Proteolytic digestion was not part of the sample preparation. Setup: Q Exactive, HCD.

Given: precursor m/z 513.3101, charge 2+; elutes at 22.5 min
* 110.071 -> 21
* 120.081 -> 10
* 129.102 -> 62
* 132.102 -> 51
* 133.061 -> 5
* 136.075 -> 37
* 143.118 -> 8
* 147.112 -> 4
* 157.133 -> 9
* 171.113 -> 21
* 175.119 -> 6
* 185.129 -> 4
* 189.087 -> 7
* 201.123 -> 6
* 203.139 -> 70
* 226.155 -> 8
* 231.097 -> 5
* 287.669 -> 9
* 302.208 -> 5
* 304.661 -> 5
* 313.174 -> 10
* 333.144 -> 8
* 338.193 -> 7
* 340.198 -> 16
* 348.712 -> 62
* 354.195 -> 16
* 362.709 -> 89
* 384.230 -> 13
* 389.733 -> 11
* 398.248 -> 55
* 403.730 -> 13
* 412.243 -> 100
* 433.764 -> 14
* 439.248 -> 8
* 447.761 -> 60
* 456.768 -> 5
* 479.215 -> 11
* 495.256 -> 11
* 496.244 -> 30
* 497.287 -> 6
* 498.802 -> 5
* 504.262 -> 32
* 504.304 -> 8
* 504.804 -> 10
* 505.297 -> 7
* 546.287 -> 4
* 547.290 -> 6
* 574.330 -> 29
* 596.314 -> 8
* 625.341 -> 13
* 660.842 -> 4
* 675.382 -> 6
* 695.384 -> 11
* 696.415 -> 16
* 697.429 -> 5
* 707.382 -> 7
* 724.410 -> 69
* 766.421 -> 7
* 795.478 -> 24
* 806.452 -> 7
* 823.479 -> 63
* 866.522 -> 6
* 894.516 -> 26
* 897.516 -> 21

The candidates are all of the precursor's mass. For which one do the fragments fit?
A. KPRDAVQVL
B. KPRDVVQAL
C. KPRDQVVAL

C, that is, KPRDQVVAL. Matches among the b and y ions: 6 for A, 9 for B and 14 for C.

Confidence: firm, 99%
Fragment assignments: 132.10 [y(1)], 143.12 [internal-VA-28], 171.11 [internal-VA], 185.13 [y(2)-18], 203.14 [y(2)], 226.16 [b(2)], 302.21 [y(3)], 304.66 [b(5)-17^2], 313.17 [b(5)^2], 354.20 [b(6)-17^2], 362.71 [b(6)^2], 403.73 [b(7)-17^2], 412.24 [b(7)^2], 439.25 [b(8)-17^2], 447.76 [b(8)^2], 497.29 [b(4)], 504.30 [parent-18^2], 596.31 [internal-PRDQV], 625.34 [b(5)], 695.38 [internal-PRDQVV], 696.42 [a(6)], 707.38 [b(6)-17], 724.41 [b(6)], 795.48 [a(7)], 806.45 [b(7)-17], 823.48 [b(7)], 866.52 [a(8)], 894.52 [b(8)], 897.52 [y(8)]